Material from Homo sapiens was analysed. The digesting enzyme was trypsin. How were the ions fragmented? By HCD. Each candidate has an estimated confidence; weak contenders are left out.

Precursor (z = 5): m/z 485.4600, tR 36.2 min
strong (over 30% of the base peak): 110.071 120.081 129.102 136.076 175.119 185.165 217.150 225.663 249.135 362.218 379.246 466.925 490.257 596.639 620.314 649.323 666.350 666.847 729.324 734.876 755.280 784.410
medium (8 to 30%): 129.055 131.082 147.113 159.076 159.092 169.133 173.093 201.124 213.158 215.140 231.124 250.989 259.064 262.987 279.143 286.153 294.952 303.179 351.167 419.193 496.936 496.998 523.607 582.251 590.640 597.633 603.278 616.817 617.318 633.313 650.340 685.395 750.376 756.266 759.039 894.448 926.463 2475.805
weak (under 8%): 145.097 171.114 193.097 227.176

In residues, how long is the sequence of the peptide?
A total of 21 residues.

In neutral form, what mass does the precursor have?
Neutral mass = 5 × (m/z − 1.00728) = 2422.264 Da.

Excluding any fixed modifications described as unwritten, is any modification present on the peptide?
None.

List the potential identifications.
- KHLVSAGYVHVNRDTLGSWQR: 99%

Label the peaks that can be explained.
734.876 (y12++) | 596.639 (y15+++) | 649.323 (y17+++) | 136.076 (immonium Y) | 110.071 (immonium H) | 249.135 (b2-NH3) | 620.314 (y16+++) | 666.847 (y11++ M+1) | 784.410 (y13++) | 490.257 (y12+++) | 666.350 (y11++) | 175.119 (y1) | 379.246 (b3) | 362.218 (b3-NH3) | 894.448 (y15++) | 633.313 (y5) | 303.179 (y2) | 617.318 (y10++ M+1) | 616.817 (y10++) | 215.140 (internal TL) | 131.082 (internal SA-CO) | 159.092 (immonium W) | 286.153 (y2-NH3) | 159.076 (internal SA) | 171.114 (internal LG)

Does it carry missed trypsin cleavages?
2 missed, following K1 and R13.